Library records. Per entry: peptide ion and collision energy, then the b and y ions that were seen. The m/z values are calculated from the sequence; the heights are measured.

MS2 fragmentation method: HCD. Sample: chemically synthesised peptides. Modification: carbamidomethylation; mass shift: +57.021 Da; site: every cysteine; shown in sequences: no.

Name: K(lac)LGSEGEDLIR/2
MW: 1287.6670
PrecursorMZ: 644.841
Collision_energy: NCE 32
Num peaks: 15
175.1190 85 y1
288.2030 51 y2
314.2074 26 b2
371.2289 18 b3
401.2871 6 y3
459.7300 3 y8(2+)
516.3140 18 y4
544.7828 1 y10(2+)
557.7850 1 b10(2+)
702.3781 20 y6
773.3676 2 b7
831.4207 9 y7
975.4742 100 y9
1088.5582 21 y10
1114.5626 1 b10

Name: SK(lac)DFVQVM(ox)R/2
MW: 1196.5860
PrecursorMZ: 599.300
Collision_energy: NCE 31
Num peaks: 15
175.1190 85 y1
288.1554 84 b2
322.1544 22 y2
325.1632 2 b5(2+)
403.1823 89 b3
421.2228 17 y3
455.7262 3 y7(2+)
512.2444 2 b8(2+)
549.2814 59 y4
550.2507 25 b4
555.7842 5 y8(2+)
648.3497 53 y5
649.3192 2 b5
795.4182 32 y6
910.4451 100 y7

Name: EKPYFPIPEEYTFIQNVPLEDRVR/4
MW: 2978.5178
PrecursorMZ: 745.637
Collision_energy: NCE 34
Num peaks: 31
175.1190 15 y1
215.6479 2 y3(2+)
258.1448 11 b2
273.1613 2 y4(2+)
274.1874 3 y2
355.1976 16 b3
381.6947 7 b6(2+)
430.2885 15 y3
442.7511 8 y7(2+)
492.2853 3 y8(2+)
518.2609 3 b4
545.3154 5 y4
549.3067 9 y9(2+)
613.3360 21 y10(2+)
665.3293 23 b5
669.8781 28 y11(2+)
702.3602 10 y17(3+)
743.4122 35 y12(2+)
762.3821 4 b6
793.9361 41 y13(2+)
875.4662 53 b7
875.4678 53 y14(2+)
884.4948 14 y7
939.9891 40 y15(2+)
983.5632 3 y8
1004.5104 25 y16(2+)
1053.0367 100 y17(2+)
1101.5615 2 b9
1158.1051 8 y19(2+)
1225.6648 2 y10
1230.6041 4 b10